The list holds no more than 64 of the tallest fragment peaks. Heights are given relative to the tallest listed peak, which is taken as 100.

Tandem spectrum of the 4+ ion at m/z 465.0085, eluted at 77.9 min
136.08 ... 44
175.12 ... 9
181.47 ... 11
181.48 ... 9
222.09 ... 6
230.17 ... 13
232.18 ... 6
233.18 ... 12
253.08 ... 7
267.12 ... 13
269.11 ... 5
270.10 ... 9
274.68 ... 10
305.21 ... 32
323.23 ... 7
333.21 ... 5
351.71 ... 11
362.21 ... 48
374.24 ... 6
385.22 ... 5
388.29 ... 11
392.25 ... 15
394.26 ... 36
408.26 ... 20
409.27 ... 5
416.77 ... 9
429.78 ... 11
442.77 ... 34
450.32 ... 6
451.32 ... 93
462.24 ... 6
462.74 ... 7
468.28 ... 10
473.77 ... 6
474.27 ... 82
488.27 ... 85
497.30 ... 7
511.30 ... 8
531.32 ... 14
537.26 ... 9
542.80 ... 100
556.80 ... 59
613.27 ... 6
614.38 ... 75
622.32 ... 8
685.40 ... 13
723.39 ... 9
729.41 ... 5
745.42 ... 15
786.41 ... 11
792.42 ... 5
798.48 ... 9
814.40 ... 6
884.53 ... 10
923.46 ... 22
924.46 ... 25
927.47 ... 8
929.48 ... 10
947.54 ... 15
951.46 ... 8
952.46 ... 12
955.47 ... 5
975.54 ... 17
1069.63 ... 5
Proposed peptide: (+304.21)-SRPGLC(+57.02)HMYK(+304.21), 0.99
Modified residues: a TMTpro tag on the N-terminus, carbamidomethylation on C6 and a TMTpro tag on K10
Chemical formula: C69[13C]14H135N19[15N]4O20S2
Calculated mass: 1856.0046 Da
Precursor mass error: +0.1 ppm
Matched intensity: 45%
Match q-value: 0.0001
From protein: Isoform 4 of Myelin basic protein (Mbp, P04370-4)
Position in protein: 74-83
Precursor neutral mass: 1856.005 Da
Fragment annotation: 451.32: y1; 614.38: y2; 745.42: y3; 392.25: b1; 274.68: b2^2; 351.71: b4^2; 408.26: b5^2; 975.54: b6; 488.27: b6^2; 556.80: b7^2; 622.32: b8^2; 531.32: b2-17; 685.40: b4-17; 798.48: b5-17; 947.54: a6; 269.11: int HM; 136.08: Imm-Y; 305.21: tag ion

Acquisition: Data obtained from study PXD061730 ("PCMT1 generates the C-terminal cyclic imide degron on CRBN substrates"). The study covers Homo sapiens and Mus musculus. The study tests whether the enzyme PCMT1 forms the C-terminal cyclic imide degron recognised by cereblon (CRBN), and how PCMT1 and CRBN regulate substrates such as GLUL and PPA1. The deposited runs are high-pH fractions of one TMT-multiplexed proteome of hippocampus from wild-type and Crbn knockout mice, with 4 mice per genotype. Sample details: run type: fraction series; material: hippocampus; tmt channels: wild type and Crbn knockout mice (4 each); fraction: 7. Proteins were subjected to digestion with trypsin. The peptide ions were fragmented by HCD; the mass spectrometer was Orbitrap Eclipse.